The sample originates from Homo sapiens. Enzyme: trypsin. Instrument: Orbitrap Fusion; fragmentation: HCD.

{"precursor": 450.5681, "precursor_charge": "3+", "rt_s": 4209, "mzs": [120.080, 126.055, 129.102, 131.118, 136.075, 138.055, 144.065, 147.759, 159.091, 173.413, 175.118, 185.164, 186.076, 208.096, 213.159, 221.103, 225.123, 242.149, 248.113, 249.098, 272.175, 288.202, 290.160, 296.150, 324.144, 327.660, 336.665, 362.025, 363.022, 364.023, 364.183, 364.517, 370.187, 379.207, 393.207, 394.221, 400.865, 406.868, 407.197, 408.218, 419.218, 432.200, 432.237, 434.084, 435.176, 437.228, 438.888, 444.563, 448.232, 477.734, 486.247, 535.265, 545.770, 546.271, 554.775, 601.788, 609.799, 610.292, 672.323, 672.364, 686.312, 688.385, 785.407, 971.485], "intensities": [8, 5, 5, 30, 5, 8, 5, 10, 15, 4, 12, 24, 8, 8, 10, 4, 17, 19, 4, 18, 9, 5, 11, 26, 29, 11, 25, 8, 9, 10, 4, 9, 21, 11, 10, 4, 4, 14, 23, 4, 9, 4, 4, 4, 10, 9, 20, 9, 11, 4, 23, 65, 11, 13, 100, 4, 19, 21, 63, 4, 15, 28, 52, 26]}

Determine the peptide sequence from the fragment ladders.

Taking the precursor at m/z 450.5681 with its charge of 3+, we get a neutral mass of 1348.682 Da.

y series, reading in from the C-terminus, initial value water plus a proton (19.018):
y1 175.118: +156.100 = R
y2 288.202: +113.084 = L/I
y3 448.232: +160.030 = C(+57.02)
y4 535.265: +87.033 = S
y5 672.323: +137.058 = H
y6 785.407: +113.084 = L/I
y7 971.485: +186.078 = W
Last y ion to whole peptide (MH+): 378.20 = a stretch that the mass alone does not identify

Stepping through the b ions from the N-terminus, beginning from a proton (1.007):
b2 242.149: +241.142 = maybe L/I + Q; order not shown
b3 379.207: +137.058 = H

Result: <gap 241.142>HWLHSC[Carbamidomethyl]LR, incomplete where a mass is shown. L = Leu or Ile.

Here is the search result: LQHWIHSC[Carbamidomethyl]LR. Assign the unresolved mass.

241.142: LQ, 241.143 by calculation
The peptide's calculated mass is 1348.682 Da.

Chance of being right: 0.99
Peak annotations:
159.091	W immonium
175.118	y1
225.123	b2-NH3
242.149	b2
288.202	y2
296.150	internal HW-CO
324.144	internal HW
327.660	y5-H2O(2+)
336.665	y5(2+)
370.187	y8(3+)
379.207	b3
393.207	y6(2+)
408.218	b6(2+)
437.228	internal HWI
444.563	parent-H2O(3+)
448.232	y3
477.734	y7-NH3(2+)
486.247	y7(2+)
535.265	y4
545.770	y8-H2O(2+)
546.271	y8-H2O(2+) 13C
554.775	y8(2+)
609.799	y9-H2O(2+)
610.292	y9-NH3(2+)
672.323	y5
785.407	y6
971.485	y7